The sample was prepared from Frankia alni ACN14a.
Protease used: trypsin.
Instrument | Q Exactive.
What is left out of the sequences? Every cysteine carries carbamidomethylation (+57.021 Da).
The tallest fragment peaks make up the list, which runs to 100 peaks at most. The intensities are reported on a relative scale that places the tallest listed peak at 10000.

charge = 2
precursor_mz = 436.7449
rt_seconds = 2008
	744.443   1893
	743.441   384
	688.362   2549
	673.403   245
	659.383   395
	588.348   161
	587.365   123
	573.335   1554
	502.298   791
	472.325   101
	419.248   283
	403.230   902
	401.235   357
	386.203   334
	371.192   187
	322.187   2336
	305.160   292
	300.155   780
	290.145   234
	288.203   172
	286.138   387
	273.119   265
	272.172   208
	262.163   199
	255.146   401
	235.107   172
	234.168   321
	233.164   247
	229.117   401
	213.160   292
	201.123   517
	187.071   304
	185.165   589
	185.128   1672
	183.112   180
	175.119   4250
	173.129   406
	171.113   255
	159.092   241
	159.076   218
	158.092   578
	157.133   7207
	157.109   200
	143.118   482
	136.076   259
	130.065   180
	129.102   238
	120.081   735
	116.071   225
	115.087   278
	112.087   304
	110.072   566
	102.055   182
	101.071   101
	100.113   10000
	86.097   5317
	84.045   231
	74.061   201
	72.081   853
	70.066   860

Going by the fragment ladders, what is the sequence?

The 2+ precursor ion, m/z 436.7449, has neutral mass 871.475 Da.

y ladder from the C-terminus, baseline water + proton = 19.018:
y1 175.119: +156.101 = R
y2 290.145: +115.026 = D
y3 403.230: +113.085 = L/I
y4 502.298: +99.068 = V
y5 573.335: +71.037 = A
y6 688.362: +115.027 = D
Remainder from the last y ion to MH+: 184.12 = maybe A + L/I; order not shown

The b ladder begins at 1.007 (a proton) and is read from the N-terminus:
b2 185.128: +184.121 = maybe A + L/I; order not shown
b3 300.155: +115.027 = D
b4 371.192: +71.037 = A

Partial sequence: <184.121>DAVLDR. Read L as L or I.

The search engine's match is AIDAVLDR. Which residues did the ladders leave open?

The gap of 184.121 is AI, calculated 184.121.
The peptide's calculated mass is 871.476 Da.

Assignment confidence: high
Peak annotations: 175.119 y1 +R, 290.145 y2 +D, 403.230 y3 +L, 502.298 y4 +V, 573.335 y5 +A, 688.362 y6 +D, 185.128 b2 +AI, 300.155 b3 +D, 371.192 b4 +A, 157.109 y1-H2O, 158.092 y1-NH3, 273.119 y2-NH3, 386.203 y3-NH3, 157.133 a2, 143.118 int. AV-CO, 159.076 int. DA-CO, 171.113 int. AV, 185.165 int. VL-CO, 187.071 int. DA, 201.123 int. ID-CO, 213.160 int. VL, 229.117 int. ID, 286.138 int. DAV, 72.081 imm. V, 86.097 imm. L/I, 112.087 imm. R-NH3